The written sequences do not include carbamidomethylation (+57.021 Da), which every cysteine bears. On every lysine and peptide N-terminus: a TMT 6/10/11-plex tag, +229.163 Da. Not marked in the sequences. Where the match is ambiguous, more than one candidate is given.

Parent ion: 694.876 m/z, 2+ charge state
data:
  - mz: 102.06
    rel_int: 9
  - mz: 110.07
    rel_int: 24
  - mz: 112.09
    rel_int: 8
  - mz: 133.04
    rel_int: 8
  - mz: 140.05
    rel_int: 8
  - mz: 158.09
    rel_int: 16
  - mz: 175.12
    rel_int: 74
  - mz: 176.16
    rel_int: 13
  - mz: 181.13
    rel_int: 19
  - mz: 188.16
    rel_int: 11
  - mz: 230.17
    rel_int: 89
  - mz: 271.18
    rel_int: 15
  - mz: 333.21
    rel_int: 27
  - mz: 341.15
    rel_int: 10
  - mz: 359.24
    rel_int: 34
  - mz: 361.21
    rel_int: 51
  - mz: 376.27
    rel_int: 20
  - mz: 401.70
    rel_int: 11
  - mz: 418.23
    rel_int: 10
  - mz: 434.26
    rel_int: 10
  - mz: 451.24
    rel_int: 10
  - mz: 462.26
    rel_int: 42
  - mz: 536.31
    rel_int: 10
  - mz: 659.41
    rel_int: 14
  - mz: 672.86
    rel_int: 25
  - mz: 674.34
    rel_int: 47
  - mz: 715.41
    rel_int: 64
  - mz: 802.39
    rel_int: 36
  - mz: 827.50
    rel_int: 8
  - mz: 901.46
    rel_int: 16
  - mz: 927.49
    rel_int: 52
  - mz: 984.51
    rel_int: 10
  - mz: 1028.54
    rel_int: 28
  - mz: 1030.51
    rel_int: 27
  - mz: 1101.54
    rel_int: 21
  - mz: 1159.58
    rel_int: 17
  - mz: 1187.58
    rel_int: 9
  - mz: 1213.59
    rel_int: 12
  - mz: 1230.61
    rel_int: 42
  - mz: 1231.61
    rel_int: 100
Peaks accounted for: y1 at 175.12, y3 at 359.24, y6 at 715.41, y8 at 927.49, y9 at 1028.54, b1 at 361.21, b2 at 462.26, b4 at 674.34, b5 at 802.39, b6 at 901.46, b7 at 1030.51, b8 at 1101.54, y1-NH3 at 158.09, y2-NH3 at 271.18, a1 at 333.21, a2 at 434.26, int(PDQ) at 341.15, immonium E at 102.06, immonium R-NH3 at 112.09, tag ion at 230.17
Sequence: MTPDQVEALR (very strong, 99%)
PTMs: only the fixed ones; Molecular formula: C56[13C]4H102N15[15N]O19S; Calculated mass: 1387.7332 Da; Intensity explained: 64%; Bonds covered: 8 of 9; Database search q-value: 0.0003; Protein: Uncharacterized protein (NEMVEDRAFT_v1g242007, A7S0K5); Protein's organism: Nematostella vectensis; Residues the ladder does not order: P3-D4

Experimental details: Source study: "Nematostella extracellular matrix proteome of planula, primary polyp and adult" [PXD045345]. Sample: Nematostella vectensis. Recorded for this sample: material: decellularized mesoglea (extracellular matrix). Enzymatic digestion was performed using trypsin. For these measurements the instrument was Q Exactive.